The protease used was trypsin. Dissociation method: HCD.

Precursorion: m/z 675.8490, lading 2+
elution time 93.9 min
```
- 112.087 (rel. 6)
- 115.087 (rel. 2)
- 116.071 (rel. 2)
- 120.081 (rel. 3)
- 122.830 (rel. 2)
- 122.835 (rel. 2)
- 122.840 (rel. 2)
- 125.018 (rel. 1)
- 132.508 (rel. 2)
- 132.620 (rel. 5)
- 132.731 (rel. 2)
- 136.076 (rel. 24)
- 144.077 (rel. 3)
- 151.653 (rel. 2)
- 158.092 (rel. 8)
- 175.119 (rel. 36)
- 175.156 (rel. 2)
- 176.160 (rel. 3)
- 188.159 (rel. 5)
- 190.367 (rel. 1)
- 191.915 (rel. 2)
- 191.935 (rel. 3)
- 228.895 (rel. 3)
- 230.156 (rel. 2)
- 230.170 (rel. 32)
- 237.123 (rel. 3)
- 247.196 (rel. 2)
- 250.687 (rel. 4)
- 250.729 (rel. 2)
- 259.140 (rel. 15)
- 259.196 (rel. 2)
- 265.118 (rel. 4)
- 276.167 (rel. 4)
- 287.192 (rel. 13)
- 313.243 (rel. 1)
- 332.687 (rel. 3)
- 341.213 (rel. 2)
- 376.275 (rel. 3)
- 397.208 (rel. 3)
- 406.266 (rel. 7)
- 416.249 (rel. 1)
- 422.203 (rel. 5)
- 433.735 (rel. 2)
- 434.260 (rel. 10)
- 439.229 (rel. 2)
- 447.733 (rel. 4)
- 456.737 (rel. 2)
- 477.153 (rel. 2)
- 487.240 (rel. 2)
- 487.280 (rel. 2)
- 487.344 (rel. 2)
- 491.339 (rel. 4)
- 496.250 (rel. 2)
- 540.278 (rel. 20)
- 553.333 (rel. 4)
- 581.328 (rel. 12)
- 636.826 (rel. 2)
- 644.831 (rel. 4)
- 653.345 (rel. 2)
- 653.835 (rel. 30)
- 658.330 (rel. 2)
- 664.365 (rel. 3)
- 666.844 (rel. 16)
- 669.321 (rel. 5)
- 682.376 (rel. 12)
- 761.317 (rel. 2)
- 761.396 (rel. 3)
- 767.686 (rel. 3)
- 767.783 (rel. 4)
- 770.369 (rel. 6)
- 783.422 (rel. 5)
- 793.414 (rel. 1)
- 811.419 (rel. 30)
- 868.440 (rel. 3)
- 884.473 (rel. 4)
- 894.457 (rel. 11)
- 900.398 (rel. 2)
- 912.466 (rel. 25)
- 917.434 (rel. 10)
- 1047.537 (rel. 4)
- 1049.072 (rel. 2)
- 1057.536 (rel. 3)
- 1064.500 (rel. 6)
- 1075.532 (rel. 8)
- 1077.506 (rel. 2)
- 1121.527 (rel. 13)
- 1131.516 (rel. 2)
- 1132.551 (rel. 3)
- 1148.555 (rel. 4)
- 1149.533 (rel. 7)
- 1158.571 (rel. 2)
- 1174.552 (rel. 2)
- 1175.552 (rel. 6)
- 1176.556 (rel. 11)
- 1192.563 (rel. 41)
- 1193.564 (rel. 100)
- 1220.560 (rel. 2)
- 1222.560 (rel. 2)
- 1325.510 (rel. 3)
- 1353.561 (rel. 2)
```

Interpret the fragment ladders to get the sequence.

The precursor ion at m/z 675.8490 carries charge 2+, so its neutral mass is 1349.683 Da.

y ladder as read from the C-terminus, with water plus a proton (19.018) as the base:
y1 175.119: +156.101 = R
y2 276.167: +101.048 = T
y3 439.229: +163.062 = Y
y4 540.278: +101.049 = T
y5 669.321: +129.043 = E
y6 770.369: +101.048 = T
y7 917.434: +147.065 = F
y8 1064.500: +147.066 = F
Step from the last y ion to MH+: 286.19 = G with the terminal +229.16

b ladder, starting at 1.007 for a proton, read from the N-terminus:
b1 287.192: +286.185 = G with the terminal +229.16
b2 434.260: +147.068 = F
b3 581.328: +147.068 = F
b4 682.376: +101.048 = T
b5 811.419: +129.043 = E
b6 912.466: +101.047 = T
b7 1075.532: +163.066 = Y
The gap from the last b ion to the whole peptide (MH+, less water) is 257.15, which corresponds to perhaps R + T (order unknown)

Match = [TMT6plex]-GFFTETYTR, mass (calc.) = 1349.682 Da.

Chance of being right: 99%
Interpreted peaks: 175.119 [y(1)], 230.170 [tag ion], 811.419 [b(5)], 912.466 [b(6)], 136.076 [imm Y], 540.278 [y(4)], 666.844 [prec-H2O²⁺], 259.140 [y(2)-NH3], 287.192 [b(1)], 581.328 [b(3)], 682.376 [b(4)], 894.457 [b(6)-H2O], 434.260 [b(2)], 917.434 [y(7)], 1075.532 [b(7)], 158.092 [y(1)-NH3], 406.266 [a(2)], 1064.500 [y(8)], 770.369 [y(6)], 112.087 [imm R-NH3], 422.203 [y(3)-NH3], 783.422 [a(5)], 669.321 [y(5)], 276.167 [y(2)], 265.118 [int. TY], 884.473 [a(6)], 1047.537 [a(7)], 553.333 [a(3)], 664.365 [b(4)-H2O], 237.123 [int. TY-CO], 120.081 [imm F], 259.196 [a(1)], 439.229 [y(3)], 1158.571 [b(8)-H2O], 416.249 [b(2)-H2O], 793.414 [b(5)-H2O]